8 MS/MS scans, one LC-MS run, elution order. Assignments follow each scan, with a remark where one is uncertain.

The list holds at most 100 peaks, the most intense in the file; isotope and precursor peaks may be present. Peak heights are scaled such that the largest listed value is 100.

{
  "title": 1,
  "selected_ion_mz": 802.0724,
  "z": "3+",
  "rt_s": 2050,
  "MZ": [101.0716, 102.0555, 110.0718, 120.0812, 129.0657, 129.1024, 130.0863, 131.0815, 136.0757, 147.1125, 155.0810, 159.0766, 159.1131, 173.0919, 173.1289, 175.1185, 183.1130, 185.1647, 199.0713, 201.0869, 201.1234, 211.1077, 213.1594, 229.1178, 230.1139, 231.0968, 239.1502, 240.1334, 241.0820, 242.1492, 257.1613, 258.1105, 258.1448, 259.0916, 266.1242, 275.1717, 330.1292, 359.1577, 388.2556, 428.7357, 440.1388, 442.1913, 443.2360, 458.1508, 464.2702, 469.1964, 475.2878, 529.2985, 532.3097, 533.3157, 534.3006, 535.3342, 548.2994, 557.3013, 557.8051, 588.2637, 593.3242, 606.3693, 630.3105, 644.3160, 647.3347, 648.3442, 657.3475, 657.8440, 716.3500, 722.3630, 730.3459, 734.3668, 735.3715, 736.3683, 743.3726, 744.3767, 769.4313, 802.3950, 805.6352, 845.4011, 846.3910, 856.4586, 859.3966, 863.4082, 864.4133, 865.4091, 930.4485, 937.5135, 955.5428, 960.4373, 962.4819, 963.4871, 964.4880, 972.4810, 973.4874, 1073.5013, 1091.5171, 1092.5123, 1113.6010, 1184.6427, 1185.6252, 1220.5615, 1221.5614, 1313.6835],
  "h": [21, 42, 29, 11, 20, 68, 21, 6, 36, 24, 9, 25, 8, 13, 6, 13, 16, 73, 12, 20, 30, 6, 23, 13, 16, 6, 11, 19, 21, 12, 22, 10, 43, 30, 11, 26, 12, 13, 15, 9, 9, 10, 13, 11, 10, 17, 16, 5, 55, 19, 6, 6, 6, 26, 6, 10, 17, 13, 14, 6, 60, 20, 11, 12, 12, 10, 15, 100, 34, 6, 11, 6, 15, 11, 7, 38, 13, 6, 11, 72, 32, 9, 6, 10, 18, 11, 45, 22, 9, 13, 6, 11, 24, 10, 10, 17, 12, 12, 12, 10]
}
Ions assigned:
- y1, 147.1125
- y2, 275.1717
- y3, 388.2556
- y4, 475.2878
- y5, 532.3097
- y6, 647.3347
- y7, 734.3668
- y8, 863.4082
- y9, 962.4819
- y10, 1091.5171
- y11, 1220.5615
- b2, 213.1594
- b5, 535.3342
- b6, 606.3693
- b7, 769.4313
- b8, 856.4586
- b8++, 428.7357
- b9, 955.5428
- b11, 1113.6010
- b11++, 557.3013
- b12, 1184.6427
- b13, 1313.6835
- b13++, 657.3475
- y1-H2O, 129.1024
- y1-NH3, 130.0863
- y2-H2O, 257.1613
- y2-NH3, 258.1448
- y6-NH3, 630.3105
- y7-H2O, 716.3500
- y8-H2O, 845.4011
- y8-NH3, 846.3910
- y10-H2O, 1073.5013
- b9-H2O, 937.5135
- b11-H2O++, 548.2994
- a2, 185.1647
- int GA, 129.0657
- int TG-CO, 131.0815
- int TG, 159.0766
- int AE-CO, 173.0919
- int VT-CO, 173.1289
- int VT-H2O, 183.1130
- int AE, 201.0869
- int VT, 201.1234
- int EV-H2O, 211.1077
- int EV, 229.1178
- int TGA, 230.1139
- int EE-CO, 231.0968
- int EE-H2O, 241.0820
- int LQ, 242.1492
- int GAE, 258.1105
- int EE, 259.0916
- int GHA, 266.1242
- int AEE, 330.1292
- int TGAE, 359.1577
- imm Q, 101.0716
- imm E, 102.0555
- imm H, 110.0718
- imm Y, 136.0757
- y5 isotope, 533.3157
- b11++ isotope, 557.8051
- y6 isotope, 648.3442
- b13++ isotope, 657.8440
- y7 isotope, 735.3715
- y7 2nd isotope, 736.3683
- y8 isotope, 864.4133
- y8 2nd isotope, 865.4091
- y9 isotope, 963.4871
- y9 2nd isotope, 964.4880
- y10 isotope, 1092.5123
- y11 isotope, 1221.5614
Match: LVKGHAYSVTGAEEVESN(deam)GSLQK (0.99)
Elemental formula: C103H166N28O38 | Monoisotopic mass: 2403.1918 Da | Mass error: +1.5 ppm | Explained intensity: 83% | Taxon: Homo sapiens | Residues the ladder does not order: L1-V2, K3-H5, T10-G11

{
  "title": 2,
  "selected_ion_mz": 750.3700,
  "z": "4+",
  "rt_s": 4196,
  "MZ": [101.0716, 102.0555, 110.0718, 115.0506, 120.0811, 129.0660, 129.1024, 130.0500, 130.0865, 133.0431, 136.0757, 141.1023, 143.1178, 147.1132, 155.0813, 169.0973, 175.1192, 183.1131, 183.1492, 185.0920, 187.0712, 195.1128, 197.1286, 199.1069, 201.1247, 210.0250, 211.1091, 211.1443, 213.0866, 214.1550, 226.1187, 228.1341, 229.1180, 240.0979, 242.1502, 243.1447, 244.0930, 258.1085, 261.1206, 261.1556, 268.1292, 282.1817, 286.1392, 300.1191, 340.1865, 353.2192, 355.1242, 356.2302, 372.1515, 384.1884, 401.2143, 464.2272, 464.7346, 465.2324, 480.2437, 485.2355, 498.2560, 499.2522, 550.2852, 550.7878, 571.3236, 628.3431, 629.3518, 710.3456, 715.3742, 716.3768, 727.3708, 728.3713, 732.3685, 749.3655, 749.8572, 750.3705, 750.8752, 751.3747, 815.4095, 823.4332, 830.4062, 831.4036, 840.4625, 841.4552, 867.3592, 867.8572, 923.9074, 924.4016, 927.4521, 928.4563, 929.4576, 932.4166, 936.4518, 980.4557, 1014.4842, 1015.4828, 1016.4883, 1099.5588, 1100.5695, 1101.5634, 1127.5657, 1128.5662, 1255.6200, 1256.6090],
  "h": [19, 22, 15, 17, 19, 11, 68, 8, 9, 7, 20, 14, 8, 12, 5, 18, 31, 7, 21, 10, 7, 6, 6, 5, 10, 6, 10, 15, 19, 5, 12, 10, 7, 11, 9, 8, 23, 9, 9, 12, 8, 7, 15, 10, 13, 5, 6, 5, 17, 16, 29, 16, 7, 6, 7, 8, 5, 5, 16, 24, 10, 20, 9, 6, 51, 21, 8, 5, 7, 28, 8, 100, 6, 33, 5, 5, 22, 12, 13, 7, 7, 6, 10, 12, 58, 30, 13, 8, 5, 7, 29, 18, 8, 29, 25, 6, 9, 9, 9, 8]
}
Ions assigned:
- y1, 175.1192
- y3, 401.2143
- y5, 571.3236
- y6, 628.3431
- y7, 715.3742
- y8, 830.4062
- y9, 927.4521
- y9++, 464.2272
- y10, 1014.4842
- y11, 1127.5657
- y12, 1255.6200
- b2, 115.0506
- b3, 244.0930
- b4, 372.1515
- b5, 485.2355
- b7, 727.3708
- b8, 840.4625
- y3-NH3, 384.1884
- b4-NH3, 355.1242
- b7-NH3, 710.3456
- b8-NH3, 823.4332
- int GGL, 228.1341
- int SPD, 300.1191
- int LPE, 340.1865
- int INK, 356.2302
- imm Q, 101.0716
- imm E, 102.0555
- imm C(cam), 133.0431
- y6 isotope, 629.3518
- y7 isotope, 716.3768
- b7 isotope, 728.3713
- y8 isotope, 831.4036
- y9 isotope, 928.4563
- y9 2nd isotope, 929.4576
- y10 isotope, 1015.4828
- y10 2nd isotope, 1016.4883
- y11 isotope, 1128.5662
Match: GGEQINKIQQDSGC(cam)KVQISPDSGGLPER via the M+1 peak (0.45) / GGEQINKIQQ(deam)DSGC(cam)KVQISPDSGGLPER (0.25) / GGEQINKIQ(deam)QDSGC(cam)KVQISPDSGGLPER (0.15) / GGEQIN(deam)KIQQDSGC(cam)KVQISPDSGGLPER (0.05)
Taxon: Homo sapiens

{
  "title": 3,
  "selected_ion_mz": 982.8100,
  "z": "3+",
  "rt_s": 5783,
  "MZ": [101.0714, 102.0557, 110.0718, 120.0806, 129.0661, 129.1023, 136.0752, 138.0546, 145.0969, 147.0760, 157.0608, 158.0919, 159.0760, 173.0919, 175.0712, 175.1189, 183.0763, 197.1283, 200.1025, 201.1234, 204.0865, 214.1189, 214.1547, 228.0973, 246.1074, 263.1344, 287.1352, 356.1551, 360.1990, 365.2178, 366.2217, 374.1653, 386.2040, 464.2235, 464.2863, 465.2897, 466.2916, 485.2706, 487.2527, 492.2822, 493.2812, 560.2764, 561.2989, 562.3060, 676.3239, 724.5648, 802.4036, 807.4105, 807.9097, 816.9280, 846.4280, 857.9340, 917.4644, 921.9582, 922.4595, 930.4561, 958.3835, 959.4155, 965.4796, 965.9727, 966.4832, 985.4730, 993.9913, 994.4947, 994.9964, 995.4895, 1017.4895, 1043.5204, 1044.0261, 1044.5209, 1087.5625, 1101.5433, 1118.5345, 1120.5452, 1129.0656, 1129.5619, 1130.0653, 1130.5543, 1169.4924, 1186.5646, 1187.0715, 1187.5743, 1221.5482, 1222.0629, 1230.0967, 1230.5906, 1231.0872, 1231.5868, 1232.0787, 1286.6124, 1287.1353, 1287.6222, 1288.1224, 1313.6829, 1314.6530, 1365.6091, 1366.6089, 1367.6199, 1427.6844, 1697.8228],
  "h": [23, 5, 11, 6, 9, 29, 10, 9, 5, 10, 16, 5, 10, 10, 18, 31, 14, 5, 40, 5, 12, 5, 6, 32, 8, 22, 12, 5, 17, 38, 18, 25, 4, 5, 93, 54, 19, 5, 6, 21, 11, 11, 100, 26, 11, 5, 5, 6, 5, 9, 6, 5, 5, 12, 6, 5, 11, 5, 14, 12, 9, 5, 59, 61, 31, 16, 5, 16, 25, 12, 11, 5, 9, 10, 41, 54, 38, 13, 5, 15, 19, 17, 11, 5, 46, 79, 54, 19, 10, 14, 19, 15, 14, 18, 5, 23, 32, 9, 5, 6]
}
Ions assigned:
- y1, 175.1189
- y5, 561.2989
- y6, 676.3239
- y8, 846.4280
- y9, 917.4644
- y11, 1087.5625
- y13, 1313.6829
- y16++, 807.4105
- y17++, 857.9340
- y19++, 921.9582
- y20++, 965.4796
- y21++, 993.9913
- y22++, 1043.5204
- y24++, 1129.0656
- y25++, 1186.5646
- y26++, 1230.0967
- y27++, 1286.6124
- b2, 175.0712
- b3, 246.1074
- b4, 374.1653
- b5, 487.2527
- y1-NH3, 158.0919
- y2-NH3, 287.1352
- y17-NH3, 1697.8228
- y21-NH3++, 985.4730
- y24-NH3++, 1120.5452
- b2-H2O, 157.0608
- b3-H2O, 228.0973
- b4-H2O, 356.1551
- a2, 147.0760
- int GA, 129.0661
- int AT-CO, 145.0969
- int SA, 159.0760
- int AT, 173.0919
- int AQ, 200.1025
- int LS, 201.1234
- int NV, 214.1189
- imm Q, 101.0714
- imm E, 102.0557
- y5 isotope, 562.3060
- y16++ isotope, 807.9097
- y19++ isotope, 922.4595
- y20++ isotope, 965.9727
- y21++ isotope, 994.4947
- y21++ 2nd isotope, 994.9964
- y21++ 3rd isotope, 995.4895
- y22++ isotope, 1044.0261
- y22++ 2nd isotope, 1044.5209
- y24++ isotope, 1129.5619
- y24++ 2nd isotope, 1130.0653
- y25++ isotope, 1187.0715
- y25++ 2nd isotope, 1187.5743
- y26++ isotope, 1230.5906
- y26++ 2nd isotope, 1231.0872
- y26++ 3rd isotope, 1231.5868
Match: SSAQLSDGNVGSGATGSRPEGLAAVDIGSER via the M+1 peak (0.90)
Elemental formula: C118H197N39O49 | Monoisotopic mass: 2944.4122 Da | Explained intensity: 64% | Taxon: Homo sapiens | Residues the ladder does not order: G8-N9, G13-A14, G16-R18, P19-E20, G21-L22, A24-V25, I27-E30

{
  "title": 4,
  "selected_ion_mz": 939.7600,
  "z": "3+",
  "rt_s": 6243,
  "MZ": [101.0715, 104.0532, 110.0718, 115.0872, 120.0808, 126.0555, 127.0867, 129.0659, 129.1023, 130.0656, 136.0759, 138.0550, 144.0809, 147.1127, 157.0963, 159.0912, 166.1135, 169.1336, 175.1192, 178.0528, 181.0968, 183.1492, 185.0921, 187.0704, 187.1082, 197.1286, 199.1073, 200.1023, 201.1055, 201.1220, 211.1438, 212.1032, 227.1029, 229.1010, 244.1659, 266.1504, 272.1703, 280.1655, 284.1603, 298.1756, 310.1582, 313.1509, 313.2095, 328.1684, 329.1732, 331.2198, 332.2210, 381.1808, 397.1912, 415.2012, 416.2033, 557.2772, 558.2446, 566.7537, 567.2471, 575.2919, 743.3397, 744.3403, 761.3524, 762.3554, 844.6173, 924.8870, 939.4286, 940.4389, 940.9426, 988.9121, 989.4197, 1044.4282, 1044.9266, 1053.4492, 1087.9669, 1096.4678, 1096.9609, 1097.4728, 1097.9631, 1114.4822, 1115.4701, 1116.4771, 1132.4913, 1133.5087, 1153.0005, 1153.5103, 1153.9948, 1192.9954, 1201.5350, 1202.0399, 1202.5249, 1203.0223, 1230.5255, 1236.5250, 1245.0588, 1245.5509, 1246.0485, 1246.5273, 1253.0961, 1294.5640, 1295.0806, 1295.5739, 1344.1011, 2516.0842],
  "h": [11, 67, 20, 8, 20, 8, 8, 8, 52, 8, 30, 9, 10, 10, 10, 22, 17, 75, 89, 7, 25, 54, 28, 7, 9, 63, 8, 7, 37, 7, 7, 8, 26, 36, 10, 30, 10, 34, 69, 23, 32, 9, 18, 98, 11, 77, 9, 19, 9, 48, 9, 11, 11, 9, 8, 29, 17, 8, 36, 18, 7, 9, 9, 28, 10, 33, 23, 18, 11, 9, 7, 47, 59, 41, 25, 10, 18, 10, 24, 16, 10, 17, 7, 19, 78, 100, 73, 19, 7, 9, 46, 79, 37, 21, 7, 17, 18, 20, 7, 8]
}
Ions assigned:
- y1, 175.1192
- y2, 331.2198
- y2++, 166.1135
- y4, 575.2919
- y6, 761.3524
- y6++, 381.1808
- y9, 1132.4913
- y9++, 566.7537
- y15++, 924.8870
- y17++, 988.9121
- y19++, 1096.4678
- y20++, 1153.0005
- y21++, 1201.5350
- y22++, 1245.0588
- y23++, 1294.5640
- b2, 229.1010
- b3, 328.1684
- b4, 415.2012
- y2-H2O, 313.2095
- y4-H2O, 557.2772
- y6-H2O, 743.3397
- y9-H2O, 1114.4822
- y9-NH3, 1115.4701
- y9-NH3++, 558.2446
- y18-NH3++, 1044.4282
- y19-NH3++, 1087.9669
- y22-NH3++, 1236.5250
- b3-H2O, 310.1582
- b4-H2O, 397.1912
- a2, 201.1055
- parent+++, 939.4286
- int GA, 129.0659
- int SP-CO, 157.0963
- int PV-CO, 169.1336
- int PI-CO, 183.1492
- int SP, 185.0921
- int DA, 187.0704
- int VS, 187.1082
- int PV, 197.1286
- int AQ, 200.1023
- int IS, 201.1220
- int PI, 211.1438
- int PVS-H2O, 266.1504
- int SPI-H2O, 280.1655
- int PVS, 284.1603
- int SPI, 298.1756
- imm Q, 101.0715
- imm M, 104.0532
- imm W, 159.0912
- b3 isotope, 329.1732
- y2 isotope, 332.2210
- b4 isotope, 416.2033
- y6-H2O isotope, 744.3403
- y6 isotope, 762.3554
- y17++ isotope, 989.4197
- y18-NH3++ isotope, 1044.9266
- y19++ isotope, 1096.9609
- y9-NH3 isotope, 1116.4771
- y20++ isotope, 1153.5103
- y21++ isotope, 1202.0399
- y22++ isotope, 1245.5509
- y22++ 2nd isotope, 1246.0485
Match: MPVSPISQGASWAQEDQQDADEDRR via the M+1 peak (0.90)
Elemental formula: C115H178N36O45S | Monoisotopic mass: 2815.2467 Da | Explained intensity: 74% | Taxon: Homo sapiens | Residues the ladder does not order: M1-P2, S7-Q8, G9-A10, S11-D16, Q17-D19, A20-D21, E22-D23

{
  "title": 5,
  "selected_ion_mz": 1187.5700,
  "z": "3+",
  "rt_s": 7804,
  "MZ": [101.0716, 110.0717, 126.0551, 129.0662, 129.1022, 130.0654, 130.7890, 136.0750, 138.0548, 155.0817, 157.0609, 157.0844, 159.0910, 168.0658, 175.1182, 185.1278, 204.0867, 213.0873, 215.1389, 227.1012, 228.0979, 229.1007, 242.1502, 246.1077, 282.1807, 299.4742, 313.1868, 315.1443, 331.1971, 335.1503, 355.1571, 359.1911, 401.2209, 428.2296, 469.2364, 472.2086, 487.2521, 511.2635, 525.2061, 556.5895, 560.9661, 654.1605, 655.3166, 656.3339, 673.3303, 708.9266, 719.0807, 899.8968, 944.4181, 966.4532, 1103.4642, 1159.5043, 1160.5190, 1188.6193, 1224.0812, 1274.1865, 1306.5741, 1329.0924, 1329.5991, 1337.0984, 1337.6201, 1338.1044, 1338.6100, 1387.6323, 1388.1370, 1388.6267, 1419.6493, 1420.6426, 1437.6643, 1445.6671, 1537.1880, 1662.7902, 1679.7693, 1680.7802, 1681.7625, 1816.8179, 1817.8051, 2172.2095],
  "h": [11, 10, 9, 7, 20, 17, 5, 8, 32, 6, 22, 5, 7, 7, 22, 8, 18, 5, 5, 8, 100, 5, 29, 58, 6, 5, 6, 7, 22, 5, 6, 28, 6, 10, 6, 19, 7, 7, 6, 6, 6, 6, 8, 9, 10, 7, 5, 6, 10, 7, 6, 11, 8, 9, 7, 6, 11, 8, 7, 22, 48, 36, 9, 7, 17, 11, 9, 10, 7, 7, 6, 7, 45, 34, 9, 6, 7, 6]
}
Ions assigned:
- y1, 175.1182
- y2, 335.1503
- y3, 472.2086
- y5, 656.3339
- y7, 944.4181
- y9, 1159.5043
- y10, 1306.5741
- y11, 1419.6493
- y13, 1679.7693
- y14, 1816.8179
- y20++, 1224.0812
- y22++, 1337.0984
- y23++, 1387.6323
- b3, 246.1077
- b4, 359.1911
- b5, 487.2521
- b6, 673.3303
- y14-H2O++, 899.8968
- b2-H2O, 157.0609
- b3-H2O, 228.0979
- b5-H2O, 469.2364
- b6-H2O, 655.3166
- a4, 331.1971
- int AL, 185.1278
- int LT, 215.1389
- int PE, 227.1012
- int LQ, 242.1502
- int ALQ, 313.1868
- int QW, 315.1443
- int PEQ, 355.1571
- int LQW, 428.2296
- int HPYL, 511.2635
- imm Q, 101.0716
- imm H, 110.0717
- imm Y, 136.0750
- imm W, 159.0910
- b3-H2O isotope, 229.1007
- y23++ isotope, 1388.1370
- y23++ 2nd isotope, 1388.6267
- y11 isotope, 1420.6426
- y13 isotope, 1680.7802
Match: SSALQWLTPEQTSGKEHPYLFSQC(cam)QAIHC(cam)R via the M+1 peak (0.90)
Elemental formula: C155H235N45O48S2 | Monoisotopic mass: 3558.6773 Da | Explained intensity: 63% | Taxon: Homo sapiens | Residues the ladder does not order: S1-A3, P9-E10, Q11-E16, P18-Y19, S22-Q23, C24-Q25, A26-I27

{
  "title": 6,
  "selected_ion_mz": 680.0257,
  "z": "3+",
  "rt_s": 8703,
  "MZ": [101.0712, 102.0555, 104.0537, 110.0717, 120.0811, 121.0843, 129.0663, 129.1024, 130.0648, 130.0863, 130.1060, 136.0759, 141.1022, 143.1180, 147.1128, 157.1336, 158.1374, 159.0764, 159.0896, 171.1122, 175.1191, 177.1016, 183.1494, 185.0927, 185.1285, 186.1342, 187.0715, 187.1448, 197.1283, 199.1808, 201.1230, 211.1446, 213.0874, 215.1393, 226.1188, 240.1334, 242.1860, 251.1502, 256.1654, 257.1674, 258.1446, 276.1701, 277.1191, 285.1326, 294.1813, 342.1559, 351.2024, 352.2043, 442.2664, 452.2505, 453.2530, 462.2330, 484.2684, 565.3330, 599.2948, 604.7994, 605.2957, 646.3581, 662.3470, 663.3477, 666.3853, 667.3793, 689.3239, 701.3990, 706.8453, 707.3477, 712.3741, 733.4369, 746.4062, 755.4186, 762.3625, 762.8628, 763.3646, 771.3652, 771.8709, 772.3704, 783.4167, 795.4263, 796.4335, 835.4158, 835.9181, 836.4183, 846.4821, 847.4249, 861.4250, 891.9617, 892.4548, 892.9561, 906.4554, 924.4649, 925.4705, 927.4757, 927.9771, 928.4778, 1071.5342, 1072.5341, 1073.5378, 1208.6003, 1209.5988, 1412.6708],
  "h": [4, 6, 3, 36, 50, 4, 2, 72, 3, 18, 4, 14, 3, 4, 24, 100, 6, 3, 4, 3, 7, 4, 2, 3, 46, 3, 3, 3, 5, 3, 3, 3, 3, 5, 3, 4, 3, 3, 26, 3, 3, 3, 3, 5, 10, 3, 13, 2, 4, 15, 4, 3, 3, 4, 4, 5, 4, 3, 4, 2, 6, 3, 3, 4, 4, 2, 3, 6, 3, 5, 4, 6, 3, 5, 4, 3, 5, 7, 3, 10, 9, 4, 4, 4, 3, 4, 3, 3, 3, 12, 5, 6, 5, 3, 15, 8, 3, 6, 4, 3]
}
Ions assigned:
- y1, 147.1128
- y2, 294.1813
- y3, 351.2024
- y4, 452.2505
- y5, 565.3330
- y6, 666.3853
- y7, 795.4263
- y8, 924.4649
- y9, 1071.5342
- y10, 1208.6003
- y10++, 604.7994
- y12, 1412.6708
- y12++, 706.8453
- y13++, 771.3652
- y14++, 835.4158
- y15++, 891.9617
- y16++, 927.4757
- b2, 185.1285
- b3, 256.1654
- b9++, 484.2684
- y1-H2O, 129.1024
- y1-NH3, 130.0863
- y2-H2O, 276.1701
- y8-H2O, 906.4554
- y13-H2O++, 762.3625
- y13-NH3++, 762.8628
- a2, 157.1336
- int TG, 159.0764
- int EG, 187.0715
- int TL-CO, 187.1448
- int TL-H2O, 197.1283
- int TL, 215.1393
- int KE-H2O, 240.1334
- int LK, 242.1860
- int KE, 258.1446
- int FE, 277.1191
- int FH, 285.1326
- int GFH, 342.1559
- int ALKE, 442.2664
- int KEGF, 462.2330
- imm E, 102.0555
- imm H, 110.0717
- imm F, 120.0811
- imm F isotope, 121.0843
- y1-H2O isotope, 130.1060
- a2 isotope, 158.1374
- b2 isotope, 186.1342
- b3 isotope, 257.1674
- y3 isotope, 352.2043
- y4 isotope, 453.2530
- y10++ isotope, 605.2957
- y12++ isotope, 707.3477
- y13-NH3++ isotope, 763.3646
- y13++ isotope, 771.8709
- y13++ 2nd isotope, 772.3704
- y7 isotope, 796.4335
- y14++ isotope, 835.9181
- y14++ 2nd isotope, 836.4183
- y8 isotope, 925.4705
- y16++ isotope, 927.9771
- y16++ 2nd isotope, 928.4778
- y9 isotope, 1072.5341
- y9 2nd isotope, 1073.5378
- y10 isotope, 1209.5988
Match: AIALKEGFHFEETLTGFK (0.99)
Elemental formula: C96H144N22O27 | Monoisotopic mass: 2037.0571 Da | Mass error: -0.9 ppm | Explained intensity: 83% | Taxon: Homo sapiens | Residues the ladder does not order: A1-I2, G7-F8

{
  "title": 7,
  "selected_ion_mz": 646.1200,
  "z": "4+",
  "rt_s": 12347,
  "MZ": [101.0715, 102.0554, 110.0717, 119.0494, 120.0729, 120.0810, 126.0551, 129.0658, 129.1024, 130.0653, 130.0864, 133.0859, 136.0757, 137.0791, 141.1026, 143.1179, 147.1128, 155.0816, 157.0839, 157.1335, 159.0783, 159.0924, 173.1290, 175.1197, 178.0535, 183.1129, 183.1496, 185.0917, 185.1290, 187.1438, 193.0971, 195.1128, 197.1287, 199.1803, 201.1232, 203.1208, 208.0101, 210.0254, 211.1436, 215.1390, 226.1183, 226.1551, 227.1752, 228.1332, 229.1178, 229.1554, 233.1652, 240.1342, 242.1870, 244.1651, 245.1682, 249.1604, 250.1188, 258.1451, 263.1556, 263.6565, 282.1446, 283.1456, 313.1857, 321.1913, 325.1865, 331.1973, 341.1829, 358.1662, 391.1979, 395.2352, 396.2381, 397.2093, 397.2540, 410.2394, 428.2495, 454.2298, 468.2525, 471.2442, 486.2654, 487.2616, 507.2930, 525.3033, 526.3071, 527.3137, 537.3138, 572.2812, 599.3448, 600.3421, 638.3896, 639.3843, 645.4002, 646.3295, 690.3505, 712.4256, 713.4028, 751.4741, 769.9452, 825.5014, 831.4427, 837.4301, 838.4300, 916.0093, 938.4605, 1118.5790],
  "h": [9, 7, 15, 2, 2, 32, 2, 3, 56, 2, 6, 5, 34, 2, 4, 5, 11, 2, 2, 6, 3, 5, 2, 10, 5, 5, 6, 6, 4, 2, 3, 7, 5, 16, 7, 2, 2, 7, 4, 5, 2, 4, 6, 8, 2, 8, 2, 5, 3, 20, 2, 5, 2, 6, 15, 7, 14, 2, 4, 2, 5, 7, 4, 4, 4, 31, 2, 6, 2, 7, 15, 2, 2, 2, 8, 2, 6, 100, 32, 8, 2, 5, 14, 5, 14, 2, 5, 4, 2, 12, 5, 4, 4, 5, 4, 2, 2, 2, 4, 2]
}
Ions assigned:
- y1, 147.1128
- y2, 244.1651
- y3, 331.1973
- y4, 428.2495
- y5, 525.3033
- y5++, 263.1556
- y6, 638.3896
- y7, 751.4741
- b2, 227.1752
- b5, 599.3448
- b6, 712.4256
- b7, 825.5014
- y1-H2O, 129.1024
- y1-NH3, 130.0864
- y2-H2O, 226.1551
- y3-H2O, 313.1857
- y4-H2O, 410.2394
- y5-H2O, 507.2930
- a2, 199.1803
- int GA, 129.0658
- int AI-CO, 157.1335
- int TG, 159.0783
- int LP-CO, 183.1496
- int PS, 185.0917
- int AI, 185.1290
- int PP, 195.1128
- int DI-CO, 201.1232
- int LP, 211.1436
- int LN, 228.1332
- int DI, 229.1178
- int KE-H2O, 240.1342
- int LK, 242.1870
- int KE, 258.1451
- int PPS, 282.1446
- int LNY, 391.1979
- int EDIL, 471.2442
- imm Q, 101.0715
- imm E, 102.0554
- imm Y, 136.0757
- imm Y isotope, 137.0791
- y2 isotope, 245.1682
- y5++ isotope, 263.6565
- int PPS isotope, 283.1456
- y5 isotope, 526.3071
- y5 2nd isotope, 527.3137
Match: ILKEDILNYLEKQTGAILPPSPK via the M+1 peak (0.40) / ILKEDILN(deam)YLEKQTGAILPPSPK (0.30) / ILKEDILNYLEKQ(deam)TGAILPPSPK (0.20)
Taxon: Homo sapiens

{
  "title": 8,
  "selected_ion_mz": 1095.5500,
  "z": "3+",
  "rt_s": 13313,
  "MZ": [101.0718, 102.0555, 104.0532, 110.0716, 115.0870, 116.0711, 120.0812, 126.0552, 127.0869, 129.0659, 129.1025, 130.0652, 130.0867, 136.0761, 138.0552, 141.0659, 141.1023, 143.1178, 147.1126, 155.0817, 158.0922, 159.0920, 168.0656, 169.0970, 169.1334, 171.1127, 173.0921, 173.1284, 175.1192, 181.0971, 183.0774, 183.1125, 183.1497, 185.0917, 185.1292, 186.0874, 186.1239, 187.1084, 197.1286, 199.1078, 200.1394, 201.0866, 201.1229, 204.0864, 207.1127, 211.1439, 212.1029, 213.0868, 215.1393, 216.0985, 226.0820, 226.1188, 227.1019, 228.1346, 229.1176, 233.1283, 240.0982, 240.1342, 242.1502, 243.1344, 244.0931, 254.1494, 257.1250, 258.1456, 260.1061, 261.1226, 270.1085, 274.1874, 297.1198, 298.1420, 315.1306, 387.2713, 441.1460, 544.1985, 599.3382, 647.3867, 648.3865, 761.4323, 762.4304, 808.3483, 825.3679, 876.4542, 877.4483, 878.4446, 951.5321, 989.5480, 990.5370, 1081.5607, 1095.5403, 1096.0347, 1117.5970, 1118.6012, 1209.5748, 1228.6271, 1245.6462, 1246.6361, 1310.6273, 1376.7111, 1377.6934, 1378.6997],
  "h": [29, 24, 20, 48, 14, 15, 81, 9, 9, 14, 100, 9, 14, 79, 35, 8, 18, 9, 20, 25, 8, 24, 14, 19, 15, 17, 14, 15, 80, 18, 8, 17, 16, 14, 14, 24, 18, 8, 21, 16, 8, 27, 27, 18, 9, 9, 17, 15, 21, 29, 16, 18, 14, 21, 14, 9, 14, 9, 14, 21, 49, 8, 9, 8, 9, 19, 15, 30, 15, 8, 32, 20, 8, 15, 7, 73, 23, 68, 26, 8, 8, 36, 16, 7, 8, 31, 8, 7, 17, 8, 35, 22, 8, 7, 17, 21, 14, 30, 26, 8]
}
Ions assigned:
- y1, 175.1192
- y2, 274.1874
- y3, 387.2713
- y5, 647.3867
- y6, 761.4323
- y7, 876.4542
- y8, 989.5480
- y9, 1117.5970
- y10, 1245.6462
- y11, 1376.7111
- b2, 244.0931
- b3, 315.1306
- b5, 544.1985
- b8, 825.3679
- b12, 1310.6273
- y1-NH3, 158.0922
- y10-NH3, 1228.6271
- b2-H2O, 226.0820
- b3-H2O, 297.1198
- b8-NH3, 808.3483
- a2, 216.0985
- imm Q, 101.0718
- imm E, 102.0555
- imm M, 104.0532
- imm Y, 136.0761
- y5 isotope, 648.3865
- y6 isotope, 762.4304
- y9 isotope, 1118.6012
Match: NEANDPALKDELLAEANVMQQLDNPYIVR via the M+1 peak (0.90)
Elemental formula: C141H227N39O49S | Monoisotopic mass: 3282.6191 Da | Explained intensity: 41% | Taxon: Homo sapiens | Residues the ladder does not order: N1-E2, N4-D5, P6-L8, K9-L12, L13-V18, P25-Y26

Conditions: The sample was obtained from Homo sapiens. Cleaved with trypsin. Fragmented by HCD.